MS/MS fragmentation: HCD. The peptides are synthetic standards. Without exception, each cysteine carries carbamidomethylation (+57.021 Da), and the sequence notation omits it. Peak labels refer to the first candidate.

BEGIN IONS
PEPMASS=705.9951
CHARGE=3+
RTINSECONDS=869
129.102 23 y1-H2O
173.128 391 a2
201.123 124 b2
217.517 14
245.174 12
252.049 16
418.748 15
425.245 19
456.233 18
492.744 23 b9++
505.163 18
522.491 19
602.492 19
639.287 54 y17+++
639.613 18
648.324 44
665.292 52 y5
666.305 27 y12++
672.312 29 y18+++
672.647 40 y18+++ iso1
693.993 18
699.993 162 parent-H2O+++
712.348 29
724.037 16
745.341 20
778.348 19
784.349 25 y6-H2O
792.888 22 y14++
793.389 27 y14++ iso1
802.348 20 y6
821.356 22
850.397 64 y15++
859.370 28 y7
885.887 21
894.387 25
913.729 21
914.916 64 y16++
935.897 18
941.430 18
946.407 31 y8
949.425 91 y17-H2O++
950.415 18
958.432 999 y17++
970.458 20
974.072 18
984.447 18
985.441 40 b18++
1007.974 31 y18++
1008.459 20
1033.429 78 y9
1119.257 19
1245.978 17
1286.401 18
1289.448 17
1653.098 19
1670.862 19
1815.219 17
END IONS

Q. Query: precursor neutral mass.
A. The m/z less the proton mass (1.00728), all multiplied by 3, is 2114.963 Da.

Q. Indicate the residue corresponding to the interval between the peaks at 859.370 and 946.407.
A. Observed difference: 87.037. Matching residue: serine (S). Residue mass: 87.032.

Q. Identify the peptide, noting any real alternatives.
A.
- TVSEDRPQAVSSGHTQCEK (firm, 99%)